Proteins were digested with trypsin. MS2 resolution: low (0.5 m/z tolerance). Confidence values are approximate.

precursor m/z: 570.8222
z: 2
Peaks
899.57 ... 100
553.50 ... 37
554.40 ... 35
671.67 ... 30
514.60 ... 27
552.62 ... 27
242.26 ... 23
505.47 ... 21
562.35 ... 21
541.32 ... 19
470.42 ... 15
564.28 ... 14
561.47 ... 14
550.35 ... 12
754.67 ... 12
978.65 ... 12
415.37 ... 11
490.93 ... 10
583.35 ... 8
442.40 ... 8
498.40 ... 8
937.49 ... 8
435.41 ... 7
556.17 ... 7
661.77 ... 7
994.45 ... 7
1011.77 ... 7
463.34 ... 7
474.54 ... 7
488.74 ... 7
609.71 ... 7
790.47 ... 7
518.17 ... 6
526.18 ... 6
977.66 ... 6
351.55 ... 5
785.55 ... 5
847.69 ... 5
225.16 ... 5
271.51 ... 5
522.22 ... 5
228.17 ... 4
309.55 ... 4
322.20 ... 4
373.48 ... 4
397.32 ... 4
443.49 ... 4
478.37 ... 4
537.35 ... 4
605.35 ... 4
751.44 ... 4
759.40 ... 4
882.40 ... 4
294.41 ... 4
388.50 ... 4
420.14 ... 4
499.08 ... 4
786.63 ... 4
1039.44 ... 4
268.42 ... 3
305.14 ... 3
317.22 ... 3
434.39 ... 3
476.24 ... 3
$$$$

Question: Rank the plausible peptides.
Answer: IQNNPSNLIK [99%]

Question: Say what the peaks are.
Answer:
225.16	b2-17
242.26	b2
373.48	y3
442.40	a4
470.42	b4
505.47	y9-18^2
514.60	y9^2
550.35	b5-17
671.67	y6
751.44	b7-17
785.55	y7
899.57	y8
977.66	b9-17

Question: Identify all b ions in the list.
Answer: b2 and b4.

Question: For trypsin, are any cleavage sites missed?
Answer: Count: 0.